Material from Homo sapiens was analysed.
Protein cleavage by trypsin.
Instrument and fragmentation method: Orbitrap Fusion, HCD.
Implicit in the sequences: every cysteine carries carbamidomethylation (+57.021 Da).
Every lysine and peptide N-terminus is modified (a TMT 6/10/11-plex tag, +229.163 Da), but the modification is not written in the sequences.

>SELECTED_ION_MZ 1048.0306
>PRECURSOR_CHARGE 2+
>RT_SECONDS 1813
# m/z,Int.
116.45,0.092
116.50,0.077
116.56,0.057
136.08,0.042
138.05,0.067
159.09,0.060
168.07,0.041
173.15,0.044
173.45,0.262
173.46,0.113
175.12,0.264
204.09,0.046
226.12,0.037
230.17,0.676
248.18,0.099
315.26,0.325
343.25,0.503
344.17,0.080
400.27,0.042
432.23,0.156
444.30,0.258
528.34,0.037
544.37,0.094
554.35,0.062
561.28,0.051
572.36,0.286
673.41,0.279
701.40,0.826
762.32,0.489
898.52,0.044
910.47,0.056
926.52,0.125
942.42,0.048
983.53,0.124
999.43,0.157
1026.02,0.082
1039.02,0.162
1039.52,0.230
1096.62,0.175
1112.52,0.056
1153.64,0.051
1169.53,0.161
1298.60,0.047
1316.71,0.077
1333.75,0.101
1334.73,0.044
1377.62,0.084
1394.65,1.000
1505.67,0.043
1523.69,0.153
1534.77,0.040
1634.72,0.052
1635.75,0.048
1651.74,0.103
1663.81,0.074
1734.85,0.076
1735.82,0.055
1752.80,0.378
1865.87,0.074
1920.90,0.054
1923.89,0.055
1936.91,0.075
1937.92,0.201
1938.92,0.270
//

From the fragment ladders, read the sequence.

The precursor ion (m/z 1048.0306, charge 2+) has a neutral mass of 2094.047 Da.

y ions read from the C-terminal end; the starting point is water plus a proton (19.018):
y1 175.12: +156.10 = R
y3 432.23: +257.11 = a gap (could be A + W, or E + Q, in either order)
y4 561.28: +129.05 = E
y(n) 942.42: +381.14 = an unresolved gap
y(n) 999.43: +57.01 = G
y(n) 1112.52: +113.09 = L/I
y(n) 1169.53: +57.01 = G
y(n) 1394.65: +225.12 = a gap (could be P + Q, in either order)
y(n) 1523.69: +129.04 = E
y(n) 1651.74: +128.05 = Q
y(n) 1752.80: +101.06 = T
From the last y ion to the intact peptide (MH+): 342.25 = L/I with the terminal +229.16

b ions in order from the N-terminus, measured from a proton (1.007):
b1 343.25: +342.24 = L/I with the terminal +229.16
b2 444.30: +101.05 = T
b3 572.36: +128.06 = Q
b4 701.40: +129.04 = E
b6 926.52: +225.12 = a gap (could be P + Q, in either order)
b7 983.53: +57.01 = G
b8 1096.62: +113.09 = L/I
b9 1153.64: +57.02 = G
b10 1316.71: +163.07 = Y
b(n) 1534.77: +218.06 = a gap (could be A + M(+15.99), or M + S, in either order)
b(n) 1663.81: +129.04 = E
b(n) 1734.85: +71.04 = A
The gap from the last b ion to the whole peptide (MH+, less water) is 342.19, which corresponds to a gap (could be R + W, in either order)

Between the cleavages of b 1734.85 and y 175.12, by the precursor mass: 186.09 = W

From these steps alone: LTQE(225.12 Da)GLGY(218.06 Da)EAWR. Any L could be I.

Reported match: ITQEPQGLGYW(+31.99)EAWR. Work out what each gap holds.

PQ weighs 225.111, for the gap of 225.12.
W(+31.99) weighs 218.069, for the gap of 218.06.
The whole peptide comes to 2094.037 Da, against 2094.047 measured.

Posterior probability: 90%
Annotated peaks: immonium Y at 136.08 | immonium W at 159.09 | y1 at 175.12 | int(PQ) at 226.12 | cleaved tag at 230.17 | a1 at 315.26 | b1 at 343.25 | y2-NH3 at 344.17 | y3 at 432.23 | b2 at 444.30 | a3 at 544.37 | b3-H2O at 554.35 | y4 at 561.28 | b3 at 572.36 | a4 at 673.41 | b4 at 701.40 | y5-NH3 at 762.32 | a6 at 898.52 | b6 at 926.52 | y6 at 942.42 | b7 at 983.53 | y7 at 999.43 | prec-H2O^2 at 1039.02 | prec-NH3^2 at 1039.52 | b8 at 1096.62 | y8 at 1112.52 | b9 at 1153.64 | y9 at 1169.53 | b10 at 1316.71 | y11-NH3 at 1377.62 | y11 at 1394.65 | y12-H2O at 1505.67 | y12 at 1523.69 | b11 at 1534.77 | y13-NH3 at 1634.72 | y13 at 1651.74 | b12 at 1663.81 | b13 at 1734.85 | y14 at 1752.80